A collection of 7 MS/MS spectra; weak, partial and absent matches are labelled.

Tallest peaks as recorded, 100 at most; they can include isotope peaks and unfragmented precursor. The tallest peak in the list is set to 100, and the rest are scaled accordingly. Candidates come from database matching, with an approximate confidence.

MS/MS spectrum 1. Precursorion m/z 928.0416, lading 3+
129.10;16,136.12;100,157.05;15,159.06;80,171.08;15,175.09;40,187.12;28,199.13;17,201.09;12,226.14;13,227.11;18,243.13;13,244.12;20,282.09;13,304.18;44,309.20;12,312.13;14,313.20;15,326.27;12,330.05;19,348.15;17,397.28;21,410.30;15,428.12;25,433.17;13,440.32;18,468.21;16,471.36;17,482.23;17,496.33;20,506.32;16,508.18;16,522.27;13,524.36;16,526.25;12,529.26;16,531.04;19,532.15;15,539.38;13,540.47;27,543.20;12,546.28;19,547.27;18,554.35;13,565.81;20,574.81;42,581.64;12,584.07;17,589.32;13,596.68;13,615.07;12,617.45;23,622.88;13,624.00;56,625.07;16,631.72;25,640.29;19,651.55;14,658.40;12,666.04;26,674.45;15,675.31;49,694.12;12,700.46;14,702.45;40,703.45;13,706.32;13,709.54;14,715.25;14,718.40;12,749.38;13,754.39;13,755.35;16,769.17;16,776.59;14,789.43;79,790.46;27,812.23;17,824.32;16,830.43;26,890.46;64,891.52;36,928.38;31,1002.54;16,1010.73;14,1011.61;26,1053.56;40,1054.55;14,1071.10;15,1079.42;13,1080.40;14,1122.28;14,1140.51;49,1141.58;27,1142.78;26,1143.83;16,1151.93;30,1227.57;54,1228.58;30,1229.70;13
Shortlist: {"SVGS(ph)HTTRDSS(ph)S(ph)LSSYTSGVLEER": 0.15, "SVGSHTTRDS(ph)S(ph)S(ph)LSSYTSGVLEER": 0.15, "SVGSHT(ph)TRDSS(ph)S(ph)LSSYTSGVLEER": 0.10, "SVGS(ph)HTTRDS(ph)SS(ph)LSSYTSGVLEER": 0.10, "other": 0.50}
The doubt is over which residue is modified.
Peak labels (best match):
* 136.12 = immonium Y
* 159.06 = a2
* 175.09 = y1
* 187.12 = b2
* 244.12 = b3
* 304.18 = y2
* 313.20 = b4-98
* 433.17 = y3
* 529.26 = y4-17
* 546.28 = y4
* 589.32 = b11-98^2
* 702.45 = y6
* 703.45 = y6 isotope
* 754.39 = y13^2
* 789.43 = y7
* 790.46 = y7 isotope
* 890.46 = y8
* 891.52 = y8 isotope
* 1053.56 = y9
* 1054.55 = y9 isotope
* 1140.51 = y10
* 1141.58 = y10 isotope
* 1227.57 = y11
* 1228.58 = y11 isotope

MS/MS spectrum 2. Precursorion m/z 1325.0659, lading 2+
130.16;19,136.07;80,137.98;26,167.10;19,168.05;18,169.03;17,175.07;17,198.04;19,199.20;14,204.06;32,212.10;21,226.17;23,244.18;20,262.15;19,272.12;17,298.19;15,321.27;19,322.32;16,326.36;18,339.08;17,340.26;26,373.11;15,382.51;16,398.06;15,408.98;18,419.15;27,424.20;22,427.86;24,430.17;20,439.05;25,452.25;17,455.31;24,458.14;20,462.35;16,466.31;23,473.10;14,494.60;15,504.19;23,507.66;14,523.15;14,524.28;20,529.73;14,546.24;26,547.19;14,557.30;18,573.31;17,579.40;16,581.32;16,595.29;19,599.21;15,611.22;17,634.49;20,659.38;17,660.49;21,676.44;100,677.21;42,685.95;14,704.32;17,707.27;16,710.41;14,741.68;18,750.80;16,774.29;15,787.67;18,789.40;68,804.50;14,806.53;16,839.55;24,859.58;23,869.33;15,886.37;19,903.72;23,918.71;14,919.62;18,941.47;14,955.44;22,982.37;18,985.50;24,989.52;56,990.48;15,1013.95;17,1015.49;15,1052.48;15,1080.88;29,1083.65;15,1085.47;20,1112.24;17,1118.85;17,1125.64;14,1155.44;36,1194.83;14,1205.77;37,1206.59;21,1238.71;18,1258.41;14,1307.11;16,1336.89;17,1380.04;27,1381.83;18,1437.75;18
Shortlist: none found

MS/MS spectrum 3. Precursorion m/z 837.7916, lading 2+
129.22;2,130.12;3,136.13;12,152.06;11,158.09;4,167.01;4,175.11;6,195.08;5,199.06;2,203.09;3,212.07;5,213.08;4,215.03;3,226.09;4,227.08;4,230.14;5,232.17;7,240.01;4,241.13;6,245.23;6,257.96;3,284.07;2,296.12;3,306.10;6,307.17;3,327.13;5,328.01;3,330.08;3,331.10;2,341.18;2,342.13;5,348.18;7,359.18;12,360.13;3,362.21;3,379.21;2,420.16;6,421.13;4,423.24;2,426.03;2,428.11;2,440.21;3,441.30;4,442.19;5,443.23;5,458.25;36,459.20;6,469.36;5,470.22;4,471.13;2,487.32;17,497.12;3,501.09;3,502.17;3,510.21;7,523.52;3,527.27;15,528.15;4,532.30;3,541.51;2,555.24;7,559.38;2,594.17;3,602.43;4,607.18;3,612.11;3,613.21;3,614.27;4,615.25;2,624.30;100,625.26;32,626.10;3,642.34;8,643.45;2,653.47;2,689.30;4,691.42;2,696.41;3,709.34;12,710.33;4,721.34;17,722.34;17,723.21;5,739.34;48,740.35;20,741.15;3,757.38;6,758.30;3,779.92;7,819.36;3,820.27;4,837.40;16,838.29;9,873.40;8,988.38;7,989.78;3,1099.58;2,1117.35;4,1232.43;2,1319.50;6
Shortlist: {"QESDEDS(ph)DSDQPSR": 0.98}
Chemical formula: C59H92N19O36P
Calculated monoisotopic mass: 1673.5690 Da
Error: -0.2 ppm
Share of listed intensity explained: 18%
Bond coverage: 6 of 13
Peak labels:
* 158.09 = y1-17
* 175.11 = y1
* 230.14 = a2
* 240.01 = b2-18
* 241.13 = b2-17
* 257.96 = b2
* 327.13 = b3-18
* 341.18 = y3-18
* 342.13 = y3-17
* 359.18 = y3
* 360.13 = y3 isotope
* 442.19 = b4-18
* 487.32 = y4
* 602.43 = y5
* 689.30 = y6
* 709.34 = y12^2
* 873.40 = y8-98
* 988.38 = y9-98
* 1117.35 = y10-98
* 1232.43 = y11-98
* 1319.50 = y12-98

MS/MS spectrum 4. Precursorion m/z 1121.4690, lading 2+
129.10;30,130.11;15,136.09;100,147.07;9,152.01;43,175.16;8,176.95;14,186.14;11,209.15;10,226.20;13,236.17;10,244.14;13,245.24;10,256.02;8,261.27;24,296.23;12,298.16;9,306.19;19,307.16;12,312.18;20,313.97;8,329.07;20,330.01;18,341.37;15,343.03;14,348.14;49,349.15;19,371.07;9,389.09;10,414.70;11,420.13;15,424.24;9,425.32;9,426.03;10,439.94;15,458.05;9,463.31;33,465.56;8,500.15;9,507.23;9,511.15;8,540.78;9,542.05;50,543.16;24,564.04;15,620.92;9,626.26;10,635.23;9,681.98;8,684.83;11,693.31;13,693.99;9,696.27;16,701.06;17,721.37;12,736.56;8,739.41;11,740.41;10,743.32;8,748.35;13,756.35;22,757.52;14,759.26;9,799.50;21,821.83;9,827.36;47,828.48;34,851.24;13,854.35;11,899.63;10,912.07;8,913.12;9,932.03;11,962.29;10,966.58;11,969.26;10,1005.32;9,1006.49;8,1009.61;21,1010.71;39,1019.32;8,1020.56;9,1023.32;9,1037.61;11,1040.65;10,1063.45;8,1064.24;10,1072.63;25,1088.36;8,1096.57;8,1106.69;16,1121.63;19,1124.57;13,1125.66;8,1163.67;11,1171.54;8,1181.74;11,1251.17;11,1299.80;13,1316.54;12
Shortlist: unidentified

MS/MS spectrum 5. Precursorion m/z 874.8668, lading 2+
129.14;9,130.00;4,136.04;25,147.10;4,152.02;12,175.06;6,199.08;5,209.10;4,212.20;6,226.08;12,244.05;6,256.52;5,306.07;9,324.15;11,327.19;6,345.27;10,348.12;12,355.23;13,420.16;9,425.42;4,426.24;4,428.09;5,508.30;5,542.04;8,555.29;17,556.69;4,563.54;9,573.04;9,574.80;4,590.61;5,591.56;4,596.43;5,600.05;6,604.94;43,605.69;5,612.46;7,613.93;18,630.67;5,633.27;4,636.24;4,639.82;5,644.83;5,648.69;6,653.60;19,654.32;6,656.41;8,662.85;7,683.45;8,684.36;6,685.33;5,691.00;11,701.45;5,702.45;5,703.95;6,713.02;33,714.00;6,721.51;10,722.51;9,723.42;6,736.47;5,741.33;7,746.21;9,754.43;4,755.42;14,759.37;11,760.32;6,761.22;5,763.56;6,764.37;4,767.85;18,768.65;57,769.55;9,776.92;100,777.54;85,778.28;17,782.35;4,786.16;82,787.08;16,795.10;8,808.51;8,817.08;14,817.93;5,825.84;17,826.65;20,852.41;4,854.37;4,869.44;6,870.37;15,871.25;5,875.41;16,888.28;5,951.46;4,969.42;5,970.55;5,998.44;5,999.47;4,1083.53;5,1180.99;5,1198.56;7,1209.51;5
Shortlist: {"RS(ph)EAEEGEVRTPT(ph)K": 0.65, "RS(ph)EAEEGEVRT(ph)PTK": 0.30}
The doubt is over which residue is modified.
Peak labels (best match):
* 129.14 = a1 or y1-18
* 147.10 = y1
* 226.08 = b2-98
* 306.07 = b2-18
* 324.15 = b2
* 327.19 = y3-98
* 355.23 = b3-98
* 420.16 = b7^2
* 426.24 = b4-98
* 508.30 = y4-18
* 555.29 = b5-98
* 563.54 = b10-98^2
* 636.24 = b5-17
* 683.45 = y6-98
* 741.33 = b7-98
* 782.35 = b6
* 825.84 = p-98^2
* 869.44 = y8-98
* 870.37 = b8-98
* 871.25 = b8-98 isotope
* 969.42 = b9-98
* 998.44 = y9-98
* 1198.56 = y11-98

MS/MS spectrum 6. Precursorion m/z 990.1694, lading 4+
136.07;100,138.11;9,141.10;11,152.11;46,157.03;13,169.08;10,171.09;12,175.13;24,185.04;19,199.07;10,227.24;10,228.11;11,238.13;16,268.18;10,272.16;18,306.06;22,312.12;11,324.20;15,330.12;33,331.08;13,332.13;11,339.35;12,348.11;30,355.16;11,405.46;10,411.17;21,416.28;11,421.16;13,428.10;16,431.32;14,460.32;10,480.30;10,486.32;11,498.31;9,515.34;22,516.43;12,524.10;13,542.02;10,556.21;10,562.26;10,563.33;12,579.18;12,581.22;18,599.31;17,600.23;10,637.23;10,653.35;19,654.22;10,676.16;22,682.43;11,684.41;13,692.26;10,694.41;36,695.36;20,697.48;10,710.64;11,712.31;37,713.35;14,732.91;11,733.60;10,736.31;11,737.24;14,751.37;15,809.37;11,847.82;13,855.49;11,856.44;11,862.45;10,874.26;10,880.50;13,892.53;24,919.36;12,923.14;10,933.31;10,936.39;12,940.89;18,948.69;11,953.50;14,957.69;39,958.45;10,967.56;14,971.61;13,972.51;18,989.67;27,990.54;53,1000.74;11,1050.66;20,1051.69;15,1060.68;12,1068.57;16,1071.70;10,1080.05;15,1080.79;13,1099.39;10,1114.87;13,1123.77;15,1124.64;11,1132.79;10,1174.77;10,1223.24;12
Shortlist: {"GEHSSTLPASTPSYTSGTSPTSLS(ph)SLEEDSDSS(ph)PSRR": 0.15, "GEHSSTLPASTPSYTSGTSPTSLSS(ph)LEEDSDSS(ph)PSRR": 0.15, "GEHSSTLPASTPSYTSGTSPTSLSSLEEDSDS(ph)S(ph)PSRR": 0.15, "GEHSSTLPASTPSYTSGTS(ph)PTSLSSLEEDSDSS(ph)PSRR": 0.10, "other": 0.45}
The doubt is over which residue is modified.
Peak labels (best match):
* 136.07 = immonium Y
* 169.08 = b2-18
* 175.13 = y1
* 324.20 = b3
* 405.46 = b8^2
* 411.17 = b4
* 498.31 = b5 or y4-17
* 515.34 = y4
* 581.22 = b6-18
* 599.31 = b6
* 682.43 = y5
* 694.41 = b7-18
* 695.36 = b7-18 isotope
* 712.31 = b7
* 713.35 = b7 isotope
* 751.37 = y6-18
* 809.37 = b8
* 862.45 = b9-18
* 880.50 = b9
* 967.56 = b10
* 1068.57 = b11

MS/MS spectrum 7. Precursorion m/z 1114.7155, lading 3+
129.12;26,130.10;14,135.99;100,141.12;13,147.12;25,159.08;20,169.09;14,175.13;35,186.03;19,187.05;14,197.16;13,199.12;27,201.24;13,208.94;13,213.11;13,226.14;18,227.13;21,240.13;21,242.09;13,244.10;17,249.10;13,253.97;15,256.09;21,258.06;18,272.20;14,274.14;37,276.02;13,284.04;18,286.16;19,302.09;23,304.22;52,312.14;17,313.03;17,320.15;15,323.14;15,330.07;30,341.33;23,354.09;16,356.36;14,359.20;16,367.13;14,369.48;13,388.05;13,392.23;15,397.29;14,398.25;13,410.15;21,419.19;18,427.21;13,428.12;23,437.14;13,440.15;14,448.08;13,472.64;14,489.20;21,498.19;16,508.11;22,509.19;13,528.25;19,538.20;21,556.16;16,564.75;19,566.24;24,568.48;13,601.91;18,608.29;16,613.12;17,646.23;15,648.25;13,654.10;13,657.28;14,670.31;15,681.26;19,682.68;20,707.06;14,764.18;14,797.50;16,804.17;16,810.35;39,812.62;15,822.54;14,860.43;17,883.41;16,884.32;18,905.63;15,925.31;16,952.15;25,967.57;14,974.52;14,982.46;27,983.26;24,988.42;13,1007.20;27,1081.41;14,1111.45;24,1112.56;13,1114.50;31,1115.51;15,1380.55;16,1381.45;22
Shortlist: unknown

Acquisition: The sample analysed here came from Mus musculus. Source instrument: Orbitrap Fusion Lumos. Expect fragment mass errors of up to 0.5 m/z.